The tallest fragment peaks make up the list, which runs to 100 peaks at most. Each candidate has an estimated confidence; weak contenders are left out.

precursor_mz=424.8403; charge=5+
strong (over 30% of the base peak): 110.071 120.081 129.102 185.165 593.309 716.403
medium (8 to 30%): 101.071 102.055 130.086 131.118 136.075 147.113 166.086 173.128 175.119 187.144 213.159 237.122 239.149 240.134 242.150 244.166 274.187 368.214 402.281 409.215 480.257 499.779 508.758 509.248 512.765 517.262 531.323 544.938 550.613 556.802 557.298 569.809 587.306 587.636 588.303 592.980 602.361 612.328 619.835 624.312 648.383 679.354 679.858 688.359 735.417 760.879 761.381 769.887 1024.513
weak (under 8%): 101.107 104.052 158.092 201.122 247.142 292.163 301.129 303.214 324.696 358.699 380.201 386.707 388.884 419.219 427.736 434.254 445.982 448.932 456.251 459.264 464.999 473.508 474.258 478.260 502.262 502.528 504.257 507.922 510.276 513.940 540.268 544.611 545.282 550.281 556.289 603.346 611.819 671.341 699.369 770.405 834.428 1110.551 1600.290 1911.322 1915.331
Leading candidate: IVLQKYHTINGHNAEVRK 0.99
Modifications: none
Calculated monoisotopic mass: 2119.1651 Da
Mass error: +0.0 ppm
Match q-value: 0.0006
Protein match: Heterogeneous nuclear ribonucleoproteins A2/B1 (HNRNPA2B1, P22626)
Organism: Homo sapiens
Marked peaks: 147.113: y1, 303.214: y2, 402.281: y3, 531.323: y4, 602.361: y5, 716.403: y6, 1024.513: y9, 512.765: y9++, 619.835: y11++, 688.359: y12++, 769.887: y13++, 556.289: y14+++, 213.159: b2, 129.102: y1-H2O, 130.086: y1-NH3, 699.369: y6-NH3, 504.257: y9-NH3++, 679.354: y12-H2O++, 760.879: y13-H2O++, 761.381: y13-NH3++, 185.165: a2, 456.251: internal AEVR, 101.071: imm Q, 101.107: imm K, 102.055: imm E, 110.071: imm H, 136.075: imm Y

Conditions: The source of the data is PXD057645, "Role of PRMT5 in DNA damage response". Taxonomy: Homo sapiens. Protein reduced with 5 mM TCEP, alkylated with 50 mM iodoacetamide, trypsin digested (1:50, 16 h, 37 °C), C18 desalted, resuspended in 2% acetonitrile/0.1% formic acid; LC-MS/MS on Orbitrap Exploris 240. The protein sample was treated with trypsin for digestion. MS instrument: Orbitrap Exploris 240 | fragmentation: HCD.